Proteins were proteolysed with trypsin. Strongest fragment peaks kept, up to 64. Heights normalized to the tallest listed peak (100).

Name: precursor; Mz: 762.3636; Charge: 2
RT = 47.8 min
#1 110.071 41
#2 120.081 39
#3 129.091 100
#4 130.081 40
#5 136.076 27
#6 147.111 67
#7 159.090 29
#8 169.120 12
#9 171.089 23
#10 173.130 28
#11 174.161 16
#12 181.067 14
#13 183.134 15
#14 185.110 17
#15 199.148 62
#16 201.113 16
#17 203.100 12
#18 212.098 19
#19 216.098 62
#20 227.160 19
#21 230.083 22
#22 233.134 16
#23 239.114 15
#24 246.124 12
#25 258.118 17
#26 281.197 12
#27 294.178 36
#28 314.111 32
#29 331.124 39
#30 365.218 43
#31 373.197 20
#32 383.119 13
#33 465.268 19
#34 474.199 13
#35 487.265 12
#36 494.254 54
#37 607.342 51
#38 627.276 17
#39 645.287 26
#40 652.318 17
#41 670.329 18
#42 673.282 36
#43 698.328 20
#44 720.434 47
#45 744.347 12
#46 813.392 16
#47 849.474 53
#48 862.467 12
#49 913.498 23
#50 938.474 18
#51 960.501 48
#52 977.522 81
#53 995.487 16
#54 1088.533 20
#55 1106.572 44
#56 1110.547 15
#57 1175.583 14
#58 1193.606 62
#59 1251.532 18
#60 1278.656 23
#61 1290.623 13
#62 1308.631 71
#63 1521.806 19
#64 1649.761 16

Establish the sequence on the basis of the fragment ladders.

At charge 2+, a precursor m/z of 762.3636 gives a neutral mass of 1522.713 Da.

Series: y; read from: C-terminus; start: water plus a proton (19.018):
y1 147.111: +128.093 = K
y2 294.178: +147.067 = F
y3 365.218: +71.040 = A
y4 494.254: +129.036 = E
y5 607.342: +113.088 = L/I
y6 720.434: +113.092 = L/I
y7 849.474: +129.040 = E
y8 977.522: +128.048 = Q
y9 1106.572: +129.050 = E
y10 1193.606: +87.034 = S
y11 1308.631: +115.025 = D
The last y ion falls 215.09 short of MH+, which corresponds to a gap that could be N + T, or Q + S

b ladder, read from the N-terminal end, beginning with a proton (1.007):
b2 216.098: +215.091 = a gap that could be N + T, or Q + S
b3 331.124: +115.026 = D

From these steps alone: <215.091>DSEQELLEAFK. L = Leu or Ile.

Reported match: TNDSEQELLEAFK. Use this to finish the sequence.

- TN: calculated 215.091, observed 215.091
The peptide's calculated mass is 1522.715 Da.

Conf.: 0.99
Fragment matches:
y1: 147.111
y2: 294.178
y3: 365.218
y4: 494.254
y5: 607.342
y6: 720.434
y7: 849.474
y8: 977.522
y9: 1106.572
y10: 1193.606
y11: 1308.631
b2: 216.098
b3: 331.124
y8-17: 960.501
y10-18: 1175.583
y11-18: 1290.623
Imm-F: 120.081